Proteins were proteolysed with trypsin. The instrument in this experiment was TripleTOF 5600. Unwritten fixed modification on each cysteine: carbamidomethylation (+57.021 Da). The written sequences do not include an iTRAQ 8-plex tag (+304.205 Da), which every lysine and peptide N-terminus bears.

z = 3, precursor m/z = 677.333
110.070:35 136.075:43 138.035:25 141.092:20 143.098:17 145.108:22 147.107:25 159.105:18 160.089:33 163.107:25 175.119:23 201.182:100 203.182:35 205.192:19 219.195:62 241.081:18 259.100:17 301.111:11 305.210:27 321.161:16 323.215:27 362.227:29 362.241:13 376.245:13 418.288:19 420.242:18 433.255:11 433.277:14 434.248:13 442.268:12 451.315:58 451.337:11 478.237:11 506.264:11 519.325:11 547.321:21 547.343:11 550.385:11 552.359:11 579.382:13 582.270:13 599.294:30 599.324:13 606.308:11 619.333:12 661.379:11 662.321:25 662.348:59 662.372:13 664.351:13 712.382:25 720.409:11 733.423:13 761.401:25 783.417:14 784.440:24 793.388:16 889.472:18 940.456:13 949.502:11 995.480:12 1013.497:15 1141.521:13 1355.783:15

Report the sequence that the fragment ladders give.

The precursor is at m/z 677.333, its charge is 3+, and its neutral mass is 2028.977 Da.

y series, reading in from the C-terminus, initial value water plus a proton (19.018):
y1 175.119: +156.101 = R
y? 599.294: +424.175 = residues not identified by this step
y? 712.382: +113.088 = L/I
y? 783.417: +71.035 = A
y? 1141.521: +358.104 = residues not identified by this step
How far from the last y ion to MH+? 888.46 = residues not identified by this step

The b-ion series, read from the N-terminus, with a start of 1.007 (one proton):
b1 362.227: +361.220 = G with the terminal +304.21
b2 433.277: +71.050 = A
b3 547.321: +114.044 = N
b4 662.348: +115.027 = D
b5 761.401: +99.053 = V
b6 889.472: +128.071 = Q

These singly charged ions give only part of the sequence: GANDVQ(358.104 Da)AL(424.175 Da)R. Each L may be isoleucine.

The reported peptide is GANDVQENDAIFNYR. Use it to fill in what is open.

The gap of 358.104 is END, calculated 358.112.
The gap of 424.175 is FNY, calculated 424.175.
Its calculated mass is 2028.981 Da, and the precursor gives 2028.977.

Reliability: 99%
Labelled peaks:
662.35: b4
136.08: imm(Y)
599.29: y4
362.23: b1
712.38: y5
761.40: b5
175.12: y1
547.32: b3
889.47: b6
321.16: y2-17
433.28: b2
783.42: y6
1141.52: y9
582.27: y4-17
519.33: a3